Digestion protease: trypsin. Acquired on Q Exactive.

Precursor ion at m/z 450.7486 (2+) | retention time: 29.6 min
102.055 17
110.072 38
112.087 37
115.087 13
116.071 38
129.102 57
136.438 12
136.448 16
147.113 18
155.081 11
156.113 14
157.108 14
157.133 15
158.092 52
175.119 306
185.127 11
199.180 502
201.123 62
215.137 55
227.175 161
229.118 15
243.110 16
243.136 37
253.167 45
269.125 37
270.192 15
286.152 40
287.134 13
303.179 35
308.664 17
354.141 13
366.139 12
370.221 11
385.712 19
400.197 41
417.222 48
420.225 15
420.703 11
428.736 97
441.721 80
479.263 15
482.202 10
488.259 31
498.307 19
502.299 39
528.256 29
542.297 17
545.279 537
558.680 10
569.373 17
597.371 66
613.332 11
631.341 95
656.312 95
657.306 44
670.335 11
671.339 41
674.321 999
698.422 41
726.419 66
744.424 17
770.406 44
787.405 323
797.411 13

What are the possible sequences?
- ILEGANQR (confident, 99%)

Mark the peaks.
mz,ion
102.055,imm. E
112.087,imm. R-NH3
157.108,y1-H2O
158.092,y1-NH3
175.119,y1
199.180,a2
215.137,internal LE-CO
227.175,b2
243.110,internal NQ
243.136,internal LE
286.152,y2-NH3
303.179,y2
400.197,y3-NH3
417.222,y3
488.259,y4
528.256,y5-NH3
545.279,y5
656.312,y6-H2O
674.321,y6
787.405,y7